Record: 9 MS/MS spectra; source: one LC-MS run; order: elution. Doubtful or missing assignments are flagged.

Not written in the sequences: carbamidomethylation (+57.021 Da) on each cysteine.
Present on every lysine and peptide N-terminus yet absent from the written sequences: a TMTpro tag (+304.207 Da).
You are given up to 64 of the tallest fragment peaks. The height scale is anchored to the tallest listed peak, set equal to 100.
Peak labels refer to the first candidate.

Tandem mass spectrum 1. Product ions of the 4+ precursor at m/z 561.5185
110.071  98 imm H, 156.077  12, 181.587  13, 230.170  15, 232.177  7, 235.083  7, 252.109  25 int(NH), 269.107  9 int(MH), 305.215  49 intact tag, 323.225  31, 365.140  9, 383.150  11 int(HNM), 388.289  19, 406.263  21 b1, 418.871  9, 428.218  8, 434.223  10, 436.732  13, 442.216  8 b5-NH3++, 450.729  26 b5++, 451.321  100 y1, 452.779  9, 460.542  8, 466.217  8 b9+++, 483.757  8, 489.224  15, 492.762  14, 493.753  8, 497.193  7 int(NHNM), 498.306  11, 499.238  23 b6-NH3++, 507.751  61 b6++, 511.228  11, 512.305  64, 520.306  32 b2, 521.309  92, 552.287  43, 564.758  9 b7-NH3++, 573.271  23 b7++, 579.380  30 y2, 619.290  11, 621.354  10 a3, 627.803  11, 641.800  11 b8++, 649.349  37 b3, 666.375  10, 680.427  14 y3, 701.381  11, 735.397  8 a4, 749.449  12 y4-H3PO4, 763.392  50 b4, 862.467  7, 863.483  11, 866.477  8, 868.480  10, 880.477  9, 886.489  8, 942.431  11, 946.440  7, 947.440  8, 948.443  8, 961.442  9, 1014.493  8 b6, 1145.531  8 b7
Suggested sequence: TNENHNMHNS[Phospho]TQK, fairly high

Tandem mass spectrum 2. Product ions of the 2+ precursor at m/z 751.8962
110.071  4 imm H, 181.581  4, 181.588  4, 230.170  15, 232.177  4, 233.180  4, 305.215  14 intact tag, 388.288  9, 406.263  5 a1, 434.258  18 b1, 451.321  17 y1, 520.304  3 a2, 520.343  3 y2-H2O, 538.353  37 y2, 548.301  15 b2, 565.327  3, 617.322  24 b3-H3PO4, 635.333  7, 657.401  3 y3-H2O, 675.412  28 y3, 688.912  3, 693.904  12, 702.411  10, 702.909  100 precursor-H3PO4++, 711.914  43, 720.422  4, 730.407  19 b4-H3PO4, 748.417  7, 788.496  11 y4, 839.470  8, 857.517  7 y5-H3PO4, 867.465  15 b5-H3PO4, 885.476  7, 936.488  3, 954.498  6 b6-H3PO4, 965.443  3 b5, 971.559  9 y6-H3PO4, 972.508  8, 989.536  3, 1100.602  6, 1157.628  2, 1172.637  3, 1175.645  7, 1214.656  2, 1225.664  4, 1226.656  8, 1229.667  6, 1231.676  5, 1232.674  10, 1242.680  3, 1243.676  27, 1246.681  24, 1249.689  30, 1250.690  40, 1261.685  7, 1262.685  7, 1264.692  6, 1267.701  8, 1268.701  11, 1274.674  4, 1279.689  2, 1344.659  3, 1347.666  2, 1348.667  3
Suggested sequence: ENS[Phospho]LHSK, high

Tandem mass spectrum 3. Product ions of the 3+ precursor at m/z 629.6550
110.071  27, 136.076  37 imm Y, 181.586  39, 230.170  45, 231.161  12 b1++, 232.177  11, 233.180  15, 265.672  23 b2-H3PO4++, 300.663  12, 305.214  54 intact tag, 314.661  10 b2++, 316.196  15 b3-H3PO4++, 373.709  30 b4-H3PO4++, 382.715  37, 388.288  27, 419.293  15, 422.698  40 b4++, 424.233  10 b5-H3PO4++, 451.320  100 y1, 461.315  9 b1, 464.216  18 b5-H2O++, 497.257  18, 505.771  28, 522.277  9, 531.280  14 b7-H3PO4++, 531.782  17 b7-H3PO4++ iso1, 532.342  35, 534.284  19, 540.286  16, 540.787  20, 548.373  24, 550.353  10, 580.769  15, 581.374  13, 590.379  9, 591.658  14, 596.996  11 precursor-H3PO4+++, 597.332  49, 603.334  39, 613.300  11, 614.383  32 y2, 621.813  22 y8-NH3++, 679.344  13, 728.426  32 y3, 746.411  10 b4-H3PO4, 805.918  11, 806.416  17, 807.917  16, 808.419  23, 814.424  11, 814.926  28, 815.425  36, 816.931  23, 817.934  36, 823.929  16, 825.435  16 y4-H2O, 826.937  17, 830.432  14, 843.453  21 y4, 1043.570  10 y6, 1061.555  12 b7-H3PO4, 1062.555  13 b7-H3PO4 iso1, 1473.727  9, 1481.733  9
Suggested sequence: RS[Phospho]TDTVDNYK, high

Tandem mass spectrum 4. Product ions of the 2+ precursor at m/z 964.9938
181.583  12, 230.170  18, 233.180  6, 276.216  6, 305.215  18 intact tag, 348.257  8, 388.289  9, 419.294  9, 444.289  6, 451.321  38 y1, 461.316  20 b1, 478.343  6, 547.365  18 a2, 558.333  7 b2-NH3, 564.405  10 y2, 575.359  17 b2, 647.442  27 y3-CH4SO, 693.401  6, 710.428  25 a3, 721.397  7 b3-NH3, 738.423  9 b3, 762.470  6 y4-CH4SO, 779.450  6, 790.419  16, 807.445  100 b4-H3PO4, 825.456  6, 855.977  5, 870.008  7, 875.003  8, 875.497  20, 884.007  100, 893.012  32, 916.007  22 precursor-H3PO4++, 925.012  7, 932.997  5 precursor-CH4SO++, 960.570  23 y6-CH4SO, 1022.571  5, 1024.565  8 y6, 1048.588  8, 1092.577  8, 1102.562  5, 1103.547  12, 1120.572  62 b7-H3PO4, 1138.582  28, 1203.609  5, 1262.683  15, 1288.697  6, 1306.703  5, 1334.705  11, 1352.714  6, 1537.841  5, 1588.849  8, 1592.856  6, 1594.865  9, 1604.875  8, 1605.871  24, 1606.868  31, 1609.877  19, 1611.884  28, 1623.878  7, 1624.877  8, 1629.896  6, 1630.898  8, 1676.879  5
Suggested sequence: RNYS[Phospho]PTDM[Oxidation]IK, low; or RNYSPT[Phospho]DM[Oxidation]IK, very low
Same sequence; the site is what is uncertain.

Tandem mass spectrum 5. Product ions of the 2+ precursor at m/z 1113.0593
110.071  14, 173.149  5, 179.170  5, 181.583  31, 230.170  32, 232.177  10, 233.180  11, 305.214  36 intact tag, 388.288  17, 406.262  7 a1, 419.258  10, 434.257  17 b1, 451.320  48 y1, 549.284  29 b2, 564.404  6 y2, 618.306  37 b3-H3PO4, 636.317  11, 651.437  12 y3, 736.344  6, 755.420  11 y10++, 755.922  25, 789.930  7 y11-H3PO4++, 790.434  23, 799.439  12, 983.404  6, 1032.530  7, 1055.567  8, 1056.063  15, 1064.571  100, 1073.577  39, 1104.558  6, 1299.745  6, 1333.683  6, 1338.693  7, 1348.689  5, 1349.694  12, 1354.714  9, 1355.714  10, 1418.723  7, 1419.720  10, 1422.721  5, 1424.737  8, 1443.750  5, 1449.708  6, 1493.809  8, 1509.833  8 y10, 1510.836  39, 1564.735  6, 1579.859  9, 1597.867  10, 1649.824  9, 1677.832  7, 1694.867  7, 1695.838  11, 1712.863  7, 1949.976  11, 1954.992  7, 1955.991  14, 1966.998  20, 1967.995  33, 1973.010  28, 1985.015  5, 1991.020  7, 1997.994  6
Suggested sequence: EDS[Phospho]PNTRFNESIK, high

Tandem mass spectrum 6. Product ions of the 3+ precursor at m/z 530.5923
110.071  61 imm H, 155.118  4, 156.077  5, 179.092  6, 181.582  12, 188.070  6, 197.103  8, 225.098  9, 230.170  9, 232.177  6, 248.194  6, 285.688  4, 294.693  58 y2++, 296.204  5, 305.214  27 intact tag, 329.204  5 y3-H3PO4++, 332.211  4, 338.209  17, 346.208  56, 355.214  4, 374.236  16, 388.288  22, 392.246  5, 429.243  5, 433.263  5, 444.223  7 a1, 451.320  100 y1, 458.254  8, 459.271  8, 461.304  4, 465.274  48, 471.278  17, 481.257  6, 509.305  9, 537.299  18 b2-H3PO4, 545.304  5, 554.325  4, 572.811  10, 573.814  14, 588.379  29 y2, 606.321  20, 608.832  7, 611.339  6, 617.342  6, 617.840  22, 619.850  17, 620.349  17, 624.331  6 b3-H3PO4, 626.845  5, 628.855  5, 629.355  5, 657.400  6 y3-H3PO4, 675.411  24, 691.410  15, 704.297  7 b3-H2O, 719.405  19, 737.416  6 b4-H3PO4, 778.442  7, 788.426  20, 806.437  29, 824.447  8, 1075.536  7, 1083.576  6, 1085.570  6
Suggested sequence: S[Phospho]YSLS[Phospho]HK, low; or SYS[Phospho]LS[Phospho]HK, very low; or S[Phospho]YS[Phospho]LSHK, very low
Same sequence; the site is what is uncertain.

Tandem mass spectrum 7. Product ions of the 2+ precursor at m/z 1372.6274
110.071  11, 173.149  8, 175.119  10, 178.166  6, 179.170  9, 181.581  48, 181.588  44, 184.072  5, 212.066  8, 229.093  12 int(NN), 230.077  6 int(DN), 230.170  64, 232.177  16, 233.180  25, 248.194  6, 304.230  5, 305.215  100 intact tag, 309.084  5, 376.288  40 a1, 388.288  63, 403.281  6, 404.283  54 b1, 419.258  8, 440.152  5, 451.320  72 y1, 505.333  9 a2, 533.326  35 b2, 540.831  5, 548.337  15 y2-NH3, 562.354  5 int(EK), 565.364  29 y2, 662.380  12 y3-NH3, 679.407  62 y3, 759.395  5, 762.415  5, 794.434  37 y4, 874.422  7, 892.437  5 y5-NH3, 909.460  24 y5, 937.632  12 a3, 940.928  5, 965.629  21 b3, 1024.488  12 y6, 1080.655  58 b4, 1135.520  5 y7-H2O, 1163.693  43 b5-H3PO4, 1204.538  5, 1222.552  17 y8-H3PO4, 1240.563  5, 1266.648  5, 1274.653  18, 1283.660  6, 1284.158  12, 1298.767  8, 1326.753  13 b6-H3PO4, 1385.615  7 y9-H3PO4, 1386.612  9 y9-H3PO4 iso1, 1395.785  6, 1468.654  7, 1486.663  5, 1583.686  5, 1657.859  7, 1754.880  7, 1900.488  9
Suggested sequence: VEKDT[Phospho]YS[Phospho]EDDDNNK, high

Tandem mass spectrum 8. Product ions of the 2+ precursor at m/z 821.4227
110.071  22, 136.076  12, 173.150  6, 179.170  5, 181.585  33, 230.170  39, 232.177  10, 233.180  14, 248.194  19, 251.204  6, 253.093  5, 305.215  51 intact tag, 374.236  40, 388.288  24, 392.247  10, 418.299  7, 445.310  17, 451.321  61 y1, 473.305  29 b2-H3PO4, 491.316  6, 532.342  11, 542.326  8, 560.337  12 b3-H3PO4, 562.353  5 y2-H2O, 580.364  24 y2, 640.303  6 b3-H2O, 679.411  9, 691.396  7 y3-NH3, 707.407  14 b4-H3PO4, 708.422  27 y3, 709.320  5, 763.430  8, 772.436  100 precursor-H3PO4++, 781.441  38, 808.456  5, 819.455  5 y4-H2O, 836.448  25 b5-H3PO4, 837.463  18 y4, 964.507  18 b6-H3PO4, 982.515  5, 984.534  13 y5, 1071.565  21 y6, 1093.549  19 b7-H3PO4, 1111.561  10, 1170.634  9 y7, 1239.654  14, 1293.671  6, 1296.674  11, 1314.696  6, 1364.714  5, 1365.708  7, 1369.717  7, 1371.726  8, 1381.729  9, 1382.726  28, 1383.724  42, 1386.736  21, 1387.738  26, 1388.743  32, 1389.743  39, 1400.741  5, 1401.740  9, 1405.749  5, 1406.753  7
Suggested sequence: S[Phospho]VSFEQEK, high

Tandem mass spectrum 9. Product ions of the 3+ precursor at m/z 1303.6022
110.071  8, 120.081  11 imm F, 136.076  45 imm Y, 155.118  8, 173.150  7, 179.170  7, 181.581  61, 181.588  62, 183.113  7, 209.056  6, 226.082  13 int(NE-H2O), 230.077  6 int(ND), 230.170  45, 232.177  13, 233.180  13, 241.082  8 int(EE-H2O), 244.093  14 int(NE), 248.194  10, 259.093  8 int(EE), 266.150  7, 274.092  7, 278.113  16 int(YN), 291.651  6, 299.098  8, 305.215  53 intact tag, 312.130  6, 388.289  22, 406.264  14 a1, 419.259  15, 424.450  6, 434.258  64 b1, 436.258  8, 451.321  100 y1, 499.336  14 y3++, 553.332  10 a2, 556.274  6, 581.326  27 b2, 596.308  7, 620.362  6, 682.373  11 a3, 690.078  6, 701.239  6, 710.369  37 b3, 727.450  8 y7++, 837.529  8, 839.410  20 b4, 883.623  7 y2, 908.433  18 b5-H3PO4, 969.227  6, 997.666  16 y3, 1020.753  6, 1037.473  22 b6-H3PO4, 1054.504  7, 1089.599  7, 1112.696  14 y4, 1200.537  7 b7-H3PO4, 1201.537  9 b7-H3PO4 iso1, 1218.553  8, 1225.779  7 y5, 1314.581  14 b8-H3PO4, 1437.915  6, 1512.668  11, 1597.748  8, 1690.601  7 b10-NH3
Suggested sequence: EFEES[Phospho]EYNQS[Phospho]IYNENDDIIDNKK, medium; or EFEES[Phospho]EYNQSIY[Phospho]NENDDIIDNKK, very low; or EFEESEYNQS[Phospho]IY[Phospho]NENDDIIDNKK, very low
Same sequence; the site is what is uncertain.

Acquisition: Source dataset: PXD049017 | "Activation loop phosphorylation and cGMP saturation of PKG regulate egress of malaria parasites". This sample is of Plasmodium falciparum 3D7 origin. The study examines how stimulation loop phosphorylation (T695) and cGMP binding regulate the Plasmodium falciparum cGMP-dependent protein kinase PKG during egress. Schizonts from a PKG-GFP control line and rapamycin-treated T695A and T695E mutant lines were synchronised with compound 2, released for 15 minutes, and profiled by TMTpro 18-plex phosphoproteomics. All conditions are mixed in each run. Conditions of this sample: strain: 3D7; material: schizonts; treatment: compound 2 for 2 h then washout for 15 min; extract: phosphopeptides (SMOAC TiO2 and Fe-NTA), high pH reversed-phase fraction; tmt mix: PKG-GFP control, pkg T695A and pkg T695E lines (rapamycin treated), 3 biological x 2 technical replicates; fraction: 4. Digestion enzyme: trypsin. These are HCD spectra acquired on Orbitrap Eclipse.